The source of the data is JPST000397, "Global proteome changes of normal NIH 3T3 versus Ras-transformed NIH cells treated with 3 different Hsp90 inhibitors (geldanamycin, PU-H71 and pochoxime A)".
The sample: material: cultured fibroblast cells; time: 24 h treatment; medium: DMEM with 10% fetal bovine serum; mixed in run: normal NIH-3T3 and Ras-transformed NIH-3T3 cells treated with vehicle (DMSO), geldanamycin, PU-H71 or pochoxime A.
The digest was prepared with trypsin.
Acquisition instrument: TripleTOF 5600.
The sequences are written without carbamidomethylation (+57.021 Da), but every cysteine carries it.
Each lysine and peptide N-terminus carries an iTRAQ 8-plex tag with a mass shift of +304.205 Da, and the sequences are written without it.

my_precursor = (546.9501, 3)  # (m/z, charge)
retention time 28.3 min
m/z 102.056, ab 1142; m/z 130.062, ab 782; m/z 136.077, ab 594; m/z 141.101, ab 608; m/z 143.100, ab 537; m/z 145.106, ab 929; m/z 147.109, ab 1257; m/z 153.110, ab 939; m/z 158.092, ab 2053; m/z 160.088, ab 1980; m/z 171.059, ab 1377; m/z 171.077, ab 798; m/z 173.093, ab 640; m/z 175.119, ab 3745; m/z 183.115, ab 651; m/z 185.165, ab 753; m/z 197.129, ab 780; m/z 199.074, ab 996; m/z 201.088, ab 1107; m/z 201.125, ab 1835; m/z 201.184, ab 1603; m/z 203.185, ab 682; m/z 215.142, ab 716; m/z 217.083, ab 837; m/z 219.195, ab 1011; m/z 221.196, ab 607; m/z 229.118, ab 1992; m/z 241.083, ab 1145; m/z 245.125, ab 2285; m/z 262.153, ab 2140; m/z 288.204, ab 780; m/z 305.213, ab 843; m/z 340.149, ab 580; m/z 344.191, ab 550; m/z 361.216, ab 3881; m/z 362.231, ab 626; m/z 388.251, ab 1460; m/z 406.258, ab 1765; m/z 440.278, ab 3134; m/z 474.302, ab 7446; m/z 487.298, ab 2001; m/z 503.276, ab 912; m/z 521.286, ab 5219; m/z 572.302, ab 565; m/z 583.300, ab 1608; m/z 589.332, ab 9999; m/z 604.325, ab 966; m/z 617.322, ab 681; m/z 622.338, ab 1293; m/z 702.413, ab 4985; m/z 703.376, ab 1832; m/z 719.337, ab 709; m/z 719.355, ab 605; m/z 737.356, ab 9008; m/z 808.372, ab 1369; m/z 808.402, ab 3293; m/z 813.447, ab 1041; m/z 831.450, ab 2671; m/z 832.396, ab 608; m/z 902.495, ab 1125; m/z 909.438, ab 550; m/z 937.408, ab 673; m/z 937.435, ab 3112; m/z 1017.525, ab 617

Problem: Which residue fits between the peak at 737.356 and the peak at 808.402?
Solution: The gap equals 71.046 and corresponds to alanine (A), which has a residue mass of 71.037.

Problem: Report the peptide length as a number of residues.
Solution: The peptide has 12 residues.

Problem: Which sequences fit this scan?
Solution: TDTDAELDLVSR, 99%

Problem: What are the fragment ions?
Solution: 175.119 (y1), 262.153 (y2), 361.216 (y3), 474.302 (y4), 589.332 (y5), 702.413 (y6), 831.450 (y7), 902.495 (y8), 1017.525 (y9), 406.258 (b1), 521.286 (b2), 622.338 (b3), 737.356 (b4), 808.402 (b5), 937.435 (b6), 158.092 (y1-NH3), 245.125 (y2-NH3), 344.191 (y3-NH3), 572.302 (y5-NH3), 813.447 (y7-H2O), 503.276 (b2-H2O), 604.325 (b3-H2O), 719.355 (b4-H2O), 173.093 (int(AE-CO)), 201.088 (int(AE)), 201.125 (int(LD-CO)), 217.083 (int(DT)), 229.118 (int(LD)), 102.056 (Imm-E), 305.213 (cleaved tag)

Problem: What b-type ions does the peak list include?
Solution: b1, b2, b3, b4, b5 and b6.

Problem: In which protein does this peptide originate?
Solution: C-1-tetrahydrofolate synthase, cytoplasmic (Mthfd1, Q922D8), residues 761 to 772.

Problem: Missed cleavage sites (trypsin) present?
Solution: No.

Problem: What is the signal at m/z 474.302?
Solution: The signal at m/z 474.302 corresponds to y4, namely the last 4 residues (LVSR), charge 1+.